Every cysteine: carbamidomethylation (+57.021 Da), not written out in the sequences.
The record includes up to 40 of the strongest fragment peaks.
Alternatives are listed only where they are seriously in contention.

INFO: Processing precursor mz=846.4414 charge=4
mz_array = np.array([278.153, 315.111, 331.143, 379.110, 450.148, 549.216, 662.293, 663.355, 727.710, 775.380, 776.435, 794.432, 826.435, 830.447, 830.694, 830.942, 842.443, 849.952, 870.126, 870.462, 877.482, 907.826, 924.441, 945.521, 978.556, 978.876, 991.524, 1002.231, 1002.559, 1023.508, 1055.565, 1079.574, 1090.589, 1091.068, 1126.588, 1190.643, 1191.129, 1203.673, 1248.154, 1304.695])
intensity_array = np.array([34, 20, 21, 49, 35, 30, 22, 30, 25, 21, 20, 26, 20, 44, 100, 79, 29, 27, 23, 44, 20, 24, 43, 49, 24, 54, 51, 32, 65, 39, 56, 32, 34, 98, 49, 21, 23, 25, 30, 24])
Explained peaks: 830.694 prec-CH4SO⁴⁺ isotope, 1091.068 y18²⁺, 830.942 prec-CH4SO⁴⁺ 2nd isotope, 1002.559 y26³⁺ isotope, 1055.565 y27³⁺, 991.524 y8, 945.521 y24³⁺, 379.110 b3, 1126.588 y19²⁺, 830.447 prec-CH4SO⁴⁺, 870.462 b8-H2O, 450.148 b4, 1090.589 y9, 278.153 y2, 1002.231 y26³⁺, 549.216 b5, 1248.154 y21²⁺, 849.952 y14²⁺, 727.710 y18³⁺, 1203.673 y10, 978.556 y25³⁺, 1304.695 y22²⁺, 907.826 y23³⁺, 870.126 y22³⁺, 662.293 b6, 775.380 b7, 1190.643 y20²⁺, 331.143 int(CAV), 315.111 b3-CH4SO, 776.435 y6, 877.482 y7
Leading candidate: M[+15.9949]ACAVLLLDKAPTFHHMQVLVNTVK[+14.0157]QEMK, 45%; alternatively M[+15.9949]ACAVLLLDKAPTFHHMQVLVNTVKQE[+14.0157]MK, 35%

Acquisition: Taxon: Nematostella vectensis. Protease used: trypsin. Fragment spectra were generated by HCD and measured on Q Exactive.